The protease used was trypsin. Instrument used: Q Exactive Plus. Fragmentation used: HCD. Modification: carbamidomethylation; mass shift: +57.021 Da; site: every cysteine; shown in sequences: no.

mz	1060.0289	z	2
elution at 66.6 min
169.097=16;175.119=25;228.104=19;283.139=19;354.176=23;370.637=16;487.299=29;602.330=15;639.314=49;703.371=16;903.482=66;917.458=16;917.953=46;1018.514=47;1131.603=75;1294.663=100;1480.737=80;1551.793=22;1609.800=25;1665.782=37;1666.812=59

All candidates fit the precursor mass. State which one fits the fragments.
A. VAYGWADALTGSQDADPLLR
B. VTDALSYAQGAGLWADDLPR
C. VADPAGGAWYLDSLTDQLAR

(C)

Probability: 0.99
Fragment ions: internal-PA (169.097), y1+ (175.119), internal-PAGG (283.139), internal-PAGGA (354.176), y4+ (487.299), y5+ (602.330), b8+ (639.314), y6+ (703.371), y8+ (903.482), y17++ (917.458), y9+ (1018.514), y10+ (1131.603), y11+ (1294.663), y12+ (1480.737), y13+ (1551.793)